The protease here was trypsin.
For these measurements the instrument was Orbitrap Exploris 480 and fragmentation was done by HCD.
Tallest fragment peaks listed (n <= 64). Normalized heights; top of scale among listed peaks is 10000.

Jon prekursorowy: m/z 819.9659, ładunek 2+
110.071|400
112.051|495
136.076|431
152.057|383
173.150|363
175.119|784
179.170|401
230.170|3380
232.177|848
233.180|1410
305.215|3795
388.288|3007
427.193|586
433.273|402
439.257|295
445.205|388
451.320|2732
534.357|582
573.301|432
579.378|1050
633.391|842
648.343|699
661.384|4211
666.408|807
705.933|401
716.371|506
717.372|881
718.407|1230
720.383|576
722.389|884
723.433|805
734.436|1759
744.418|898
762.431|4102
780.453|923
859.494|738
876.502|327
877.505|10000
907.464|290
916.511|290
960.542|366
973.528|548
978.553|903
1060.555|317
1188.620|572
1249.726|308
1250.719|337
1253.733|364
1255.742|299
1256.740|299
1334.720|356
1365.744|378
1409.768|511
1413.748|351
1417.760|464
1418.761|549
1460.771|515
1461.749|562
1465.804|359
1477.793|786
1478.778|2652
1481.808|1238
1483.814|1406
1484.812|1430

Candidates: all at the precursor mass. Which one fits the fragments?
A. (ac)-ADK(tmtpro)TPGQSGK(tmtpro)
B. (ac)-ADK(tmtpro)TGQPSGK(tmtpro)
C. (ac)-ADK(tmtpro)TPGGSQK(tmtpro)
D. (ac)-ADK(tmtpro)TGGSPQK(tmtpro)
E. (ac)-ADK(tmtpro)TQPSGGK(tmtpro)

Option C: (ac)-ADK(tmtpro)TPGGSQK(tmtpro).

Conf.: 99%
Peaks accounted for:
305.215  whole tag
427.193  internal PGGSQ
439.257  y6++
451.320  y1+
534.357  internal K(tmtpro)T
579.378  y2+
633.391  a3+
661.384  b3+
666.408  y3+
705.933  y8++
723.433  y4+
734.436  a4+
744.418  b4-H2O+
762.431  b4+
780.453  y5+
877.505  y6+
916.511  b6+
960.542  y7-H2O+
973.528  b7+
978.553  y7+
1060.555  b8+
1188.620  b9+